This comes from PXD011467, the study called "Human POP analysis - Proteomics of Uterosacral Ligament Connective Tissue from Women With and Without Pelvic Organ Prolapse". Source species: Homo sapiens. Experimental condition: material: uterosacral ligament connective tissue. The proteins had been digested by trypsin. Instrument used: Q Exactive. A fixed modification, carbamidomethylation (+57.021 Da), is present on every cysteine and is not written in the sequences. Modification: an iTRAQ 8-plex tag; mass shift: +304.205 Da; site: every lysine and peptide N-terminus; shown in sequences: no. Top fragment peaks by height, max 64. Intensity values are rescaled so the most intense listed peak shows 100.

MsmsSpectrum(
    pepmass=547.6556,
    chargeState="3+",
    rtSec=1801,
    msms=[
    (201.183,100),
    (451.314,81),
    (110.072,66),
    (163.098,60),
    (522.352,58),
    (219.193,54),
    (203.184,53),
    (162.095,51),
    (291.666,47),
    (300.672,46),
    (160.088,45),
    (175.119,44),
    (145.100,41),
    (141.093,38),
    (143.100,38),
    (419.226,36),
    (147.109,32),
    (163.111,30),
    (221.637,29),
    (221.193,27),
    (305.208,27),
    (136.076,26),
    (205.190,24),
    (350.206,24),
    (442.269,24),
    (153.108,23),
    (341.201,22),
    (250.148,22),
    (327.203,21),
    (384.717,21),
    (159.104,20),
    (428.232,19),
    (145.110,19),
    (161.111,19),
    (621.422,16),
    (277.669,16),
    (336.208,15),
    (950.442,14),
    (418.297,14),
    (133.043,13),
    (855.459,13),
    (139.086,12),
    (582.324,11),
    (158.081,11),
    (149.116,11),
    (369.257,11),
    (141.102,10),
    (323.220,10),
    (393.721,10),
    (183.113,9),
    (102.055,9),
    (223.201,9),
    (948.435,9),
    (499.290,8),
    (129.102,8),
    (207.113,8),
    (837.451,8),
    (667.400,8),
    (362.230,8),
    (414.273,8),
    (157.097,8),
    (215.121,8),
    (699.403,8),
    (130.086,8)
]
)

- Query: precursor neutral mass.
  The expression (m/z − 1.00728) × 3 evaluates to 1639.945 Da.

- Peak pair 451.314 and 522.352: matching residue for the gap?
  The interval measures 71.038 and matches alanine (A), residue mass 71.037.

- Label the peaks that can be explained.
  y1 +K at 451.314; y2 +A at 522.352; y3 +V at 621.422; b1 +H at 442.269; b1^2 at 221.637; b2 +G at 499.290; b2^2 at 250.148; b3^2 +T at 300.672; b4 +V at 699.403; b4^2 at 350.206; b5^2 +S at 393.721; b3-H2O at 582.324; b3-H2O^2 at 291.666; b4-H2O^2 at 341.201; b5-H2O^2 at 384.717; b6-H2O at 855.459; b6-H2O^2 at 428.232; a1 at 414.273; H immonium at 110.072; cleaved tag at 305.208

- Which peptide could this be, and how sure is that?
  #1 HGTVSSFVAK: high

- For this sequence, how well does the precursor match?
  Compared with the calculated m/z (547.6575), the error amounts to -3.5 ppm.